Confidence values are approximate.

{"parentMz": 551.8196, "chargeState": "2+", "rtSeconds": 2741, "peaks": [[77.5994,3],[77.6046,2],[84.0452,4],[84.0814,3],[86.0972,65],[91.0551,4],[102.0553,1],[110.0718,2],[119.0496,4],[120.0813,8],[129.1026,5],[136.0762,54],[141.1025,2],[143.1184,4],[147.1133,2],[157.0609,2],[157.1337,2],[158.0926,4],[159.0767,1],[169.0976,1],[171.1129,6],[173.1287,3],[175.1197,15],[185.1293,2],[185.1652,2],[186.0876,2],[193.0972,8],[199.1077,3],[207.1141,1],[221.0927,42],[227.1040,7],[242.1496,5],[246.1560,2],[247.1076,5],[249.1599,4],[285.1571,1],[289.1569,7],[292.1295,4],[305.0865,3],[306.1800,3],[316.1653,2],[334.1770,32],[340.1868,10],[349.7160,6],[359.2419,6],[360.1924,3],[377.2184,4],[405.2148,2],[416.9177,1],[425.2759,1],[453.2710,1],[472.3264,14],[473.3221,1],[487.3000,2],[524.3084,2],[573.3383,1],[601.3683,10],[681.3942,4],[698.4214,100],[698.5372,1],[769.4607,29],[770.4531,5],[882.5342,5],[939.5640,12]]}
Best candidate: YGLAPELLAR, probability 99%
PTMs: none | Mass error: +5.8 ppm | Cleavages seen: 9 of 9 | Protein match: ethanolamine kinase (SMACR_04292, A0A8S9A210) | Position in protein: 115-124 | Order not fixed by the main ion series: none
Marked peaks:
  175.1197 y1+ +R
  246.1560 y2+ +A
  359.2419 y3+ +L
  472.3264 y4+ +L
  601.3683 y5+ +E
  698.4214 y6+ +P
  349.7160 y6++
  769.4607 y7+ +A
  939.5640 y9+ +GL
  221.0927 b2+ +YG
  334.1770 b3+ +L
  405.2148 b4+ +A
  158.0926 y1-NH3+
  681.3942 y6-NH3+
  316.1653 b3-H2O+
  193.0972 a2+
  306.1800 a3+
  377.2184 a4+
  141.1025 int AP-CO
  143.1184 int GL-CO
  157.1337 int LA-CO
  169.0976 int AP
  171.1129 int GL
  185.1293 int LA
  199.1077 int PE-CO
  227.1040 int PE
  242.1496 int GLA
  340.1868 int PEL
  453.2710 int PELL
  524.3084 int PELLA
  84.0452 E-H2O immonium
  86.0972 L/I immonium
  102.0553 E immonium
  136.0762 Y immonium

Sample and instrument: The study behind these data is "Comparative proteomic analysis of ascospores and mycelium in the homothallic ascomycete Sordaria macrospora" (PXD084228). Sampled organism(s): Sordaria macrospora. The study compares the proteomes of wild-type Sordaria macrospora sexual spores (ascospores) and vegetative mycelium to understand spore stress resistance. Three biological replicates per stage were analysed by label-free quantitative LC-MS after gel fractionation of each sample. The peptides come from proteins digested with trypsin. Note that the data were acquired on Q Exactive HF with HCD fragmentation.